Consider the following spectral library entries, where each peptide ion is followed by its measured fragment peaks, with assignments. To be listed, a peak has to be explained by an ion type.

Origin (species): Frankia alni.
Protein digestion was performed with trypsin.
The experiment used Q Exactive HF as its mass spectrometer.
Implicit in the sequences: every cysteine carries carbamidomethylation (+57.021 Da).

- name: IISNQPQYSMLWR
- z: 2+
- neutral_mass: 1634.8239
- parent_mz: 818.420
1080.529 [100] = y8
199.180 [28] = a2
1409.659 [21] = y11
175.119 [16] = y1
330.141 [15] = internal SNQ
692.356 [12] = y5
227.176 [11] = b2
202.083 [9] = internal SN
855.413 [9] = y6
540.771 [7] = y8++
136.076 [7] = Imm-Y
243.110 [7] = internal NQ
1208.602 [6] = y9
443.228 [6] = internal ISNQ
361.198 [6] = y2
226.119 [6] = internal QP
556.305 [6] = b5
1392.635 [5] = y11-NH3
1191.563 [5] = y9-NH3
1322.642 [5] = y10
201.123 [3] = internal IS
983.477 [3] = y7
159.092 [3] = Imm-W
410.241 [3] = b4-H2O
1063.510 [2] = y8-NH3
539.280 [2] = b5-NH3
605.321 [2] = y4
595.793 [2] = y9-H2O++
428.251 [2] = b4
474.286 [2] = y3
158.093 [2] = y1-NH3
Posterior probability: 99%

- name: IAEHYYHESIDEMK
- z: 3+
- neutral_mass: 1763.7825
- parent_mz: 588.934
129.102 [100] = y1-H2O
147.113 [79] = y1
278.154 [72] = y2
826.348 [51] = y13++
722.337 [45] = y6
185.129 [42] = b2
157.133 [42] = a2
130.086 [40] = y1-NH3
988.435 [36] = y8
136.076 [34] = Imm-Y
267.109 [33] = internal EH
522.226 [32] = y4
726.318 [32] = y11++
851.378 [32] = y7
679.802 [31] = b11++
338.145 [27] = internal AEH
556.744 [25] = b9-H2O++
551.241 [15] = y13+++
457.710 [15] = b7++
389.184 [14] = b6++
565.748 [13] = b9++
1151.494 [13] = y9
790.836 [13] = y12++
173.092 [13] = internal AE-CO
657.780 [12] = y10++
407.197 [12] = y3
430.168 [10] = internal EHY
777.351 [9] = b6
1314.558 [8] = y10
201.087 [8] = internal AE
Posterior probability: 99%

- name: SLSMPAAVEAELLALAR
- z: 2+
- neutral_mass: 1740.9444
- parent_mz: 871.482
1323.766 [100] = y13
288.155 [44] = b3
270.145 [43] = b3-H2O
985.570 [39] = y9
201.124 [26] = b2
1084.639 [25] = y10
1155.674 [22] = y11
856.530 [20] = y8
662.386 [20] = y13++
173.129 [19] = a2
240.134 [17] = internal PAA
169.097 [12] = internal PA
1226.711 [12] = y12
175.119 [10] = y1
339.204 [10] = internal PAAV
785.494 [9] = y7
430.277 [8] = y4
543.362 [7] = y5
141.102 [6] = internal PA-CO
243.133 [6] = internal EL
401.185 [6] = b4-H2O
1541.844 [5] = y15
468.246 [5] = internal PAAVE
171.113 [5] = internal AV
246.157 [5] = y2
229.118 [4] = internal VE
359.242 [4] = y3
157.134 [3] = internal LA-CO
242.150 [3] = internal AAV
219.079 [3] = internal SM
185.129 [3] = internal LA
241.135 [3] = internal PAA 13C
Posterior probability: 99%

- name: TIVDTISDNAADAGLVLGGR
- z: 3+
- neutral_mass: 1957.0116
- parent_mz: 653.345
187.144 [100] = a2
857.484 [83] = y9
671.420 [82] = y7
501.315 [73] = y5
402.246 [72] = y4
215.139 [71] = b2
289.162 [59] = y3
742.464 [55] = y8
175.119 [43] = y1
928.529 [37] = y10
614.396 [21] = y6
197.129 [17] = b2-H2O
158.092 [15] = y1-NH3
316.151 [13] = internal VDT
429.231 [13] = b4
512.270 [13] = b5-H2O
530.285 [13] = b5
643.361 [13] = b6
242.150 [12] = internal AGL
232.141 [12] = y2
317.109 [11] = internal SDN
298.140 [7] = internal VDT-H2O
1030.507 [6] = b10
Posterior probability: 99%

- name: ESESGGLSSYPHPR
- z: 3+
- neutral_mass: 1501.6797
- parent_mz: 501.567
506.283 [100] = y4
843.411 [45] = y7
272.172 [40] = y2
199.071 [37] = b2-H2O
136.076 [33] = Imm-Y
756.380 [25] = y6
253.645 [18] = y4++
175.119 [18] = y1
669.348 [18] = y5
189.087 [16] = a2
422.210 [15] = y7++
217.082 [15] = b2
201.124 [12] = internal LS
409.230 [10] = y3
110.071 [10] = Imm-H
328.112 [10] = b3-H2O
202.082 [10] = internal SGG
535.772 [10] = y10++
143.118 [9] = internal GL-CO
228.134 [9] = internal GGL
171.112 [9] = internal GL
579.287 [8] = y11++
183.112 [7] = internal LS-H2O
315.166 [7] = internal SGGL
235.118 [6] = internal PH
335.176 [6] = y5++
205.118 [3] = y3++
258.145 [3] = internal GLS
1070.538 [2] = y10
529.187 [2] = b6-H2O
415.141 [2] = b4-H2O
478.752 [2] = y8++
956.491 [2] = y8
1013.506 [2] = y9
112.087 [2] = Imm-R-NH3
825.406 [2] = y7-H2O
145.060 [2] = internal SG
158.092 [2] = y1-NH3
Posterior probability: 99%

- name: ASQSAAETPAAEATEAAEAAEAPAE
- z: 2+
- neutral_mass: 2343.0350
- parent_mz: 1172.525
316.150 [100] = y3
169.097 [28] = internal PA
387.187 [23] = y4
219.097 [10] = y2
746.331 [9] = b8
728.320 [7] = b8-H2O
272.124 [6] = internal AAE
645.285 [6] = b7
201.087 [5] = y2-H2O
1212.532 [4] = y13-H2O
1114.503 [4] = b12
427.194 [4] = b5-H2O
369.177 [4] = y4-H2O
445.204 [4] = b5
440.212 [3] = internal PAAEA
343.161 [3] = internal AAEA
240.133 [3] = internal PAA
1185.536 [3] = b13
298.141 [3] = y3-H2O
498.226 [3] = b6-H2O
627.273 [3] = b7-H2O
914.424 [3] = b10
1096.490 [2] = b12-H2O
826.364 [2] = b9-NH3
729.312 [2] = b8-NH3
985.461 [2] = b11
967.449 [2] = b11-H2O
374.167 [2] = b4
1415.629 [2] = b15
216.098 [2] = internal SQ
356.155 [2] = b4-H2O
896.413 [2] = b10-H2O
1486.667 [2] = b16
617.285 [2] = a7
1397.622 [2] = b15-H2O
401.165 [2] = internal EAAE
302.135 [1] = internal AET
658.299 [1] = y7
Posterior probability: 99%